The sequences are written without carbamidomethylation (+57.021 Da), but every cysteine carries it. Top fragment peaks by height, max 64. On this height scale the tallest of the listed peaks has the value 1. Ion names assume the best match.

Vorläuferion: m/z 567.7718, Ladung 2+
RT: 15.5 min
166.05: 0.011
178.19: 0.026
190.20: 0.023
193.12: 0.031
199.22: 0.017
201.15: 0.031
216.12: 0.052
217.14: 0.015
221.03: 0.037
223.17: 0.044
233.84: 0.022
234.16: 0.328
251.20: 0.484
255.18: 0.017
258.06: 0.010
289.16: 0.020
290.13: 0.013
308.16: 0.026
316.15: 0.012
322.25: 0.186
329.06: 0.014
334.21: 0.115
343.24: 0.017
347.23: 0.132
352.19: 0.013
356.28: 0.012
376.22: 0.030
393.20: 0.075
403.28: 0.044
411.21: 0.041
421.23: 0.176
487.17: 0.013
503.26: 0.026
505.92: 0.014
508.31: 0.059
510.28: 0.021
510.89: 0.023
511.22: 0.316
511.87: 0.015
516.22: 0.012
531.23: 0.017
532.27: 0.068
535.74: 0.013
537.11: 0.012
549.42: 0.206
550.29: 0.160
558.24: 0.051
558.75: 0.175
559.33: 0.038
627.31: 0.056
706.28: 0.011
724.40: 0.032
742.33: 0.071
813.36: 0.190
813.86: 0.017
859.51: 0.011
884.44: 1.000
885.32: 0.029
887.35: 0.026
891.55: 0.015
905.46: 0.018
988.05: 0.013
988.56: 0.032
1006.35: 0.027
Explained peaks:
411.21: y3
627.31: y5
742.33: y6
813.36: y7
884.44: y8
511.22: y9^2+
251.20: b2
322.25: b3
508.31: b5
887.35: b8
988.56: b9
376.22: b4-17
223.17: a2
558.75: p-18^2+
885.32: y8 iso1
ID: IHAADSEYTK
Reliability: 99%
Molecular formula: C49H75N13O18
Share of listed intensity explained: 56%
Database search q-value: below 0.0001
Protein: GS catalytic domain-containing protein (AB1Y20_014018, A0AB34II45)
Residues: 645-654
Protein's organism: Prymnesium parvum
Measured neutral mass: 1133.529 Da
Order not shown by the fragments: S6-E7

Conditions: This one is from Prymnesium parvum. Proteins were cut into peptides with trypsin. Spectra were recorded on Orbitrap Fusion using CID fragmentation. Low-resolution MS/MS; allow 0.5 m/z on fragment masses.